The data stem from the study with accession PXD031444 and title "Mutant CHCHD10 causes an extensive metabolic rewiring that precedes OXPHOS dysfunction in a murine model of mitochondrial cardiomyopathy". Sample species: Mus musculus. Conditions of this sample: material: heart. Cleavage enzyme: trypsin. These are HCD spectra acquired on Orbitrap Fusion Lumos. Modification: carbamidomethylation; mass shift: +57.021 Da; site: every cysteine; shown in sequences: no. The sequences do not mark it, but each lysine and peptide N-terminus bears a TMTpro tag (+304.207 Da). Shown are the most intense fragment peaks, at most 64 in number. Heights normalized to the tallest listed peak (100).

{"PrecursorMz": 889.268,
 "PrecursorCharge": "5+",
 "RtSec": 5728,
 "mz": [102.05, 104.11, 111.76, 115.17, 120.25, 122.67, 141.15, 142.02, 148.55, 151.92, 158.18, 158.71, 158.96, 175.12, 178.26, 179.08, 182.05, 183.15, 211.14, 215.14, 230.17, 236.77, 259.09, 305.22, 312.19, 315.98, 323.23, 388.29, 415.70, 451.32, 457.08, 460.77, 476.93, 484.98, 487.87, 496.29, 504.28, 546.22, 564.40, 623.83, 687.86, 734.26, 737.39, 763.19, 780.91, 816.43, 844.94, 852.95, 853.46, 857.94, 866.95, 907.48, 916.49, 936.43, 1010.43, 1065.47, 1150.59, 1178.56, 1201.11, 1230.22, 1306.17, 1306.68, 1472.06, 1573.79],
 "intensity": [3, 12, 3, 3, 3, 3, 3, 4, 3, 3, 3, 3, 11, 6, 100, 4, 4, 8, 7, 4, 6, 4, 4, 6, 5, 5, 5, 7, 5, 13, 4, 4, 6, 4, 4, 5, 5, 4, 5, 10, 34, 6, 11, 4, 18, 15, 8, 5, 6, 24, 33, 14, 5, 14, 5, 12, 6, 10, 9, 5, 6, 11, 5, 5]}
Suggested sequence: ETSRPNWAQVSATVPITSCTVEKLIEGHEYQFR - high
Mods: only the fixed ones
Chemical formula: C184[13C]14H311N49[15N]4O60S
Calculated monoisotopic mass: 4441.2986 Da
Bonds covered: 13 of 32
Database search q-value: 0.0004
Taxon: Mus musculus
Stretches of unproven order: E1-A8, P15-I16, S18-L24, G27-F32
What each peak is: 102.05 imm(E), 175.12 y(1), 183.15 PI-CO internal, 211.14 PI internal, 215.14 IT internal, 305.22 intact tag, 312.19 PIT internal, 623.83 b(8)^2+, 687.86 b(9)^2+, 737.39 b(10)^2+, 780.91 b(11)^2+, 816.43 b(12)^2+, 853.46 y(11)-H2O^2+, 857.94 b(13)-H2O^2+, 866.95 b(13)^2+, 907.48 b(14)-H2O^2+, 916.49 b(14)^2+, 936.43 y(7), 1065.47 y(8), 1150.59 y(16)^2+, 1178.56 y(9), 1201.11 y(17)^2+